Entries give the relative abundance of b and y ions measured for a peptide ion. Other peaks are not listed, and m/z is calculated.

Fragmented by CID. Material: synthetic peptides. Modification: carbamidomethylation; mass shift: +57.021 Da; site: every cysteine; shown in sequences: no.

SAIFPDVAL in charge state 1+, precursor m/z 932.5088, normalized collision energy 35
{272.160, 1%} b3
{302.207, 1%} y3
{419.229, 5%} b4
{514.287, 93%} y5
{516.282, 2%} b5
{631.309, 6%} b6
{661.356, 63%} y6
{730.377, 100%} b7
{774.440, 21%} y7
{801.414, 61%} b8
{845.477, 1%} y8

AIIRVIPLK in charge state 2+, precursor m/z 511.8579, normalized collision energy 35
{147.113, 4%} y1
{185.128, 1%} b2
{260.197, 4%} y2
{277.195, 1%} b5++
{298.213, 1%} b3
{333.737, 3%} b6++
{357.250, 54%} y3
{363.255, 1%} y6++
{382.263, 14%} b7++
{419.797, 3%} y7++
{454.314, 4%} b4
{470.334, 3%} y4
{476.339, 2%} y8++
{553.382, 8%} b5
{569.402, 2%} y5
{666.466, 100%} b6
{725.503, 2%} y6
{763.519, 3%} b7
{838.587, 5%} y7
{876.603, 67%} b8
{951.671, 1%} y8

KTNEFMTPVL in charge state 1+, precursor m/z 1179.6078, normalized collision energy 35
{328.223, 1%} y3
{344.193, 1%} b3
{429.271, 2%} y4
{473.235, 3%} b4
{560.311, 1%} y5
{620.304, 7%} b5
{707.380, 2%} y6
{751.344, 22%} b6
{836.422, 2%} y7
{852.392, 100%} b7
{949.445, 4%} b8
{950.465, 1%} y8
{1048.513, 58%} b9
{1051.513, 1%} y9

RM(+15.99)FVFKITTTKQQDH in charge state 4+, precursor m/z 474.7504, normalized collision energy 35
{136.055, 1%} y2++
{156.077, 39%} y1
{200.085, 1%} y3++
{219.110, 3%} y5+++
{226.110, 3%} b3++
{252.793, 6%} y6+++
{264.114, 16%} y4++
{271.104, 13%} y2
{275.820, 19%} b6+++
{286.475, 2%} y7+++
{304.144, 10%} b2
{313.514, 2%} b7+++
{320.158, 2%} y8+++
{328.162, 19%} y5++
{347.197, 3%} b8+++
{349.178, 2%} b5++
{357.852, 12%} y9+++
{378.685, 16%} y6++
{399.162, 17%} y3
{400.551, 23%} y10+++
{413.226, 3%} b6++
{414.562, 3%} b10+++
{429.209, 46%} y7++
{449.574, 40%} y11+++
{451.212, 40%} b3
{457.260, 10%} b11+++
{469.768, 1%} b7++
{479.733, 25%} y8++
{482.596, 3%} y12+++
{520.292, 19%} b8++
{527.221, 66%} y4
{531.619, 6%} y13+++
{536.275, 100%} y9++
{542.633, 8%} b13+++
{550.281, 66%} b4
{580.631, 4%} y14+++
{600.323, 53%} y10++
{621.339, 28%} b10++
{655.316, 24%} y5
{673.857, 59%} y11++
{685.387, 84%} b11++
{697.349, 89%} b5
{723.391, 3%} y12++
{749.416, 4%} b12++
{756.363, 13%} y6
{796.925, 2%} y13++
{813.445, 1%} b13++
{825.444, 22%} b6
{857.411, 8%} y7
{870.959, 1%} b14++
{938.528, 4%} b7
{958.459, 5%} y8
{1039.576, 1%} b8
{1071.543, 2%} y9
{1140.623, 1%} b9
{1199.638, 1%} y10
{1241.671, 1%} b10

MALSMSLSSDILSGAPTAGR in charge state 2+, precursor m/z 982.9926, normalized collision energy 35
{303.178, 3%} y3
{316.169, 1%} b3
{403.201, 3%} b4
{404.225, 1%} y4
{501.278, 100%} y5
{529.285, 3%} y11++
{534.241, 2%} b5
{572.315, 14%} y6
{572.801, 14%} y12++
{616.318, 3%} y13++
{621.273, 4%} b6
{629.337, 47%} y7
{716.369, 80%} y8
{716.376, 80%} y15++
{734.358, 5%} b7
{821.390, 4%} b8
{825.412, 2%} y17++
{829.453, 45%} y9
{881.954, 18%} y18++
{908.422, 7%} b9
{917.472, 7%} y19++
{942.537, 16%} y10
{1023.449, 11%} b10
{1057.564, 22%} y11
{1136.533, 16%} b11
{1144.596, 20%} y12
{1231.628, 55%} y13
{1249.617, 20%} b12
{1336.649, 14%} b13
{1344.712, 8%} y14
{1393.670, 11%} b14
{1431.744, 10%} y15
{1464.707, 54%} b15
{1561.760, 2%} b16
{1562.784, 5%} y16
{1649.816, 3%} y17
{1662.808, 3%} b17
{1733.845, 9%} b18
{1762.900, 1%} y18
{1790.866, 3%} b19